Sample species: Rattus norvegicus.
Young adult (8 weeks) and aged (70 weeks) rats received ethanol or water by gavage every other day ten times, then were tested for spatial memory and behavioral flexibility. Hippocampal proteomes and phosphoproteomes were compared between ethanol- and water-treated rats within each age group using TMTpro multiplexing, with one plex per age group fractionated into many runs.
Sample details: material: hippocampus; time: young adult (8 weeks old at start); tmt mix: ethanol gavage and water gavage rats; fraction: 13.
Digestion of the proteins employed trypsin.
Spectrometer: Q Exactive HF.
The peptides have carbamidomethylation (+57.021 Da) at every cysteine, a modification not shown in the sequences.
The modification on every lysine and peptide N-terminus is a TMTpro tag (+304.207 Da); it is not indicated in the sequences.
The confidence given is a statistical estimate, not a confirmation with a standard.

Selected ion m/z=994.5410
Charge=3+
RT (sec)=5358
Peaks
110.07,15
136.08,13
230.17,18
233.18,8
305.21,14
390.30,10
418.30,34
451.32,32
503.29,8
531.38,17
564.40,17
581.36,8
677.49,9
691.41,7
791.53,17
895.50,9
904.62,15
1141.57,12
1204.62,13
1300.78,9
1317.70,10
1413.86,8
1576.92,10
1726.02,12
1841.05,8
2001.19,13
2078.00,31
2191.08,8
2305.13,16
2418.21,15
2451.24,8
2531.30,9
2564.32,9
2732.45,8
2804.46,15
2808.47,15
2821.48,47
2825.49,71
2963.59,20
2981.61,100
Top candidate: LICGFMDDCKNDINLLK (very high, 99%)
Mods: only the fixed ones
Matched intensity: 57%
Protein match: Golgi apparatus protein 1 (Glg1, Q62638)
Annotated peaks: y1 451.32 | y2 564.40 | y3 677.49 | y4 791.53 | y5 904.62 | y9 1726.02 | y10 1841.05 | y15 2451.24 | y16 2564.32 | b1 418.30 | b2 531.38 | b3 691.41 | b5 895.50 | b7 1141.57 | b12 2078.00 | b13 2191.08 | b14 2305.13 | b15 2418.21 | b16 2531.30 | a1 390.30 | precursor 2981.61 | cleaved tag 305.21